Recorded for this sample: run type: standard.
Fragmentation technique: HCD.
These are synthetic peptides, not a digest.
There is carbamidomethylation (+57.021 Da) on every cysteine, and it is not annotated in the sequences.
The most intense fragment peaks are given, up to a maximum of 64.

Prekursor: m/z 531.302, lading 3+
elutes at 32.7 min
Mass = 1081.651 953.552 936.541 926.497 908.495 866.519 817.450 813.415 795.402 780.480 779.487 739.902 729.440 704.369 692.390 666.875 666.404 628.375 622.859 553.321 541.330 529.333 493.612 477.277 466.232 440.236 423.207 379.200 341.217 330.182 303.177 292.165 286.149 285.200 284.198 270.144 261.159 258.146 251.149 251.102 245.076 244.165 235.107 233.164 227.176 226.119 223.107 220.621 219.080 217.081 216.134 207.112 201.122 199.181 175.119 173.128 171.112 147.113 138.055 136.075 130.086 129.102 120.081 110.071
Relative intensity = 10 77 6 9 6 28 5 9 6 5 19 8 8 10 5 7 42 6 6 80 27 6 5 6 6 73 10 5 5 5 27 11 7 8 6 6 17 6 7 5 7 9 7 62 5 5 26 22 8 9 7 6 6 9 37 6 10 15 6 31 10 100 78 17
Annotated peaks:
immonium H	110.071
immonium F	120.081
immonium Y	136.075
int(SL-CO)	173.128
y1	175.119
int(LI-CO)	199.181
int(SL)	201.122
int(FS-CO)	207.112
int(KS)	216.134
y3(2+)	220.621
int(SY-CO)	223.107
int(LI)	227.176
a2	233.164
int(FS)	235.107
int(SY)	251.102
int(IH)	251.149
b2	261.159
y2-NH3	286.149
int(YK)	292.165
y2	303.177
b3-H2O	330.182
int(SYK)	379.200
y3-NH3	423.207
y3	440.236
int(SYKS)	466.232
y8(2+)	477.277
y12(3+)	493.612
y9(2+)	541.330
y4	553.321
y10(2+)	622.859
y5	666.404
y12(2+)	739.902
y6	779.487
b7-H2O	795.402
b7	813.415
y7	866.519
b8-H2O	908.495
b8	926.497
y8	953.552
y9	1081.651
Ranking:
* LFSYKSSLIIHQR: high, 99%
Elemental formula: C74H118N20O19
Calculated monoisotopic mass: 1590.8882 Da
Bond coverage: 12 of 12
Neutral mass: 1590.884 Da